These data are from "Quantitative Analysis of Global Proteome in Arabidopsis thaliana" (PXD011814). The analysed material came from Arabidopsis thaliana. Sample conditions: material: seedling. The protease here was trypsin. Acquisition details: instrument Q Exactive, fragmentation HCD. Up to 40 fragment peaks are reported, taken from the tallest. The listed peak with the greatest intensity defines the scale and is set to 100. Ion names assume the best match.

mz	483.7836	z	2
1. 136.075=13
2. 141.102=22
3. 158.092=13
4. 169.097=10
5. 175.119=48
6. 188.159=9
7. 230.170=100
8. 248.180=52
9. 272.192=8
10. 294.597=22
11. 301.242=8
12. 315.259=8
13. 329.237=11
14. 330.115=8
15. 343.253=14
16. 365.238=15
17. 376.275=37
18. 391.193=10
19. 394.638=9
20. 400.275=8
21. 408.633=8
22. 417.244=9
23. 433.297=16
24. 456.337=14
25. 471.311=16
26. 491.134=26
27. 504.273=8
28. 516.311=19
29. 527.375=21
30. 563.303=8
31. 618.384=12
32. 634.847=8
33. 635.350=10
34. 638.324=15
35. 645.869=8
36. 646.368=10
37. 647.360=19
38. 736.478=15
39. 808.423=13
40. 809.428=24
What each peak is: 230.170 whole tag, 175.119 y1, 471.311 b3, 638.324 y6, 158.092 y1-NH3, 618.384 b4, 329.237 b1, 301.242 a1, 400.275 b2
Peptide matches:
- [TMT6plex]-VAAFSSR (98%)
Calculated monoisotopic mass: 965.5497 Da
Mass error: +3.0 ppm
Matched intensity: 33%
Backbone bonds with an ion: 5 of 6
Precursor neutral mass: 965.553 Da
Residues whose order the peaks leave open: none